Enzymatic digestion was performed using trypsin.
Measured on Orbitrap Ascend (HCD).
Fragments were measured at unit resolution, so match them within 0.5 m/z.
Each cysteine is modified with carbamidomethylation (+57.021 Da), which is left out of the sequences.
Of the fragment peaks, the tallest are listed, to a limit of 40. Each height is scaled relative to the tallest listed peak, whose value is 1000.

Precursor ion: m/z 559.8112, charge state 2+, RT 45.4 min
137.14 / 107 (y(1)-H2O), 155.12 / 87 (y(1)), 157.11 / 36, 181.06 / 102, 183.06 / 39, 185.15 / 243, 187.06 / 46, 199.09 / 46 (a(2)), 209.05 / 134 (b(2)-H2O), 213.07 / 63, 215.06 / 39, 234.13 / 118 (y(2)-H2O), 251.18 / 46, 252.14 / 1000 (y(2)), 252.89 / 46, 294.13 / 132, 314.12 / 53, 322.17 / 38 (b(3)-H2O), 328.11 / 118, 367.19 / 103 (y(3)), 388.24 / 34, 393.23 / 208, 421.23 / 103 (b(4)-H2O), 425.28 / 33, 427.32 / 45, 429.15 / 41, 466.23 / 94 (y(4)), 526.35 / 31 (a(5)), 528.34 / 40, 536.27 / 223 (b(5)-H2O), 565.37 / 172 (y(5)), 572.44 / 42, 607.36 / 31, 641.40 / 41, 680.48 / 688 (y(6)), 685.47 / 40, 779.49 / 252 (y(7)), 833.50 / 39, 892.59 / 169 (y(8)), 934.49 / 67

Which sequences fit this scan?
EPLVDVVDPK[+8.0142] - 0.99

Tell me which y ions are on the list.
y1, y2, y3, y4, y5, y6, y7 and y8.

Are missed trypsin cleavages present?
Zero.

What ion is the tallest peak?
The peak at m/z 252.14 is assigned to y(2), which represents the last 2 residues (PK), charge 1+.